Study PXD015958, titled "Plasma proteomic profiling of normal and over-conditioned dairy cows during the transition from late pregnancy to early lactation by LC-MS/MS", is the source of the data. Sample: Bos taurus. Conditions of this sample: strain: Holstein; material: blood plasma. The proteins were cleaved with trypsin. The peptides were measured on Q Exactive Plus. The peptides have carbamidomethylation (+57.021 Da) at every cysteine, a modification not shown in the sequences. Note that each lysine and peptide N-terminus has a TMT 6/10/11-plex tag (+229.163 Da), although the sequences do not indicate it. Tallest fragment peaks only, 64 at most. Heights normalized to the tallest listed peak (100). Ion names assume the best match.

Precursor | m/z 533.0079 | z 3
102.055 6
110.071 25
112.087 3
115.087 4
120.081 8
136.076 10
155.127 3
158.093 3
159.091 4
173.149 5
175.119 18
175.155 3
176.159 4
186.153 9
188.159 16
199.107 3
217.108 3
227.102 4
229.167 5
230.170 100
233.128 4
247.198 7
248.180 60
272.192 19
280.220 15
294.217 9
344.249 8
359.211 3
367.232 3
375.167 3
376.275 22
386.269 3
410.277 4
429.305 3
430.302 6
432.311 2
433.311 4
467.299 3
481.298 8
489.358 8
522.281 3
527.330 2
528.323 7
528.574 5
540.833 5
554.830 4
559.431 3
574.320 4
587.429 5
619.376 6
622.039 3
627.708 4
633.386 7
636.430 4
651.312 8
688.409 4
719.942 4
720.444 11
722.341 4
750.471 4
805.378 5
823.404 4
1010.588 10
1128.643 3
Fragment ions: y1 376.275 | y2 489.358 | y3 636.430 | y4 750.471 | y6 1010.588 | b1 587.429 | b1++ 294.217 | b4++ 481.298 | b5++ 554.830 | a1 559.431 | precursor-NH3+++ 527.330 | immonium F 120.081 | immonium Y 136.076 | tag ion 230.170
Peptide: KPYNFLK
Match confidence: 99%
Lower-ranked matches: none close
PTMs: only the fixed ones | Theoretical neutral mass: 1596.0008 Da | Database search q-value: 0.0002 | Protein: Complement component 8, alpha polypeptide (C8A, Q2KIH5) | Location: 211-217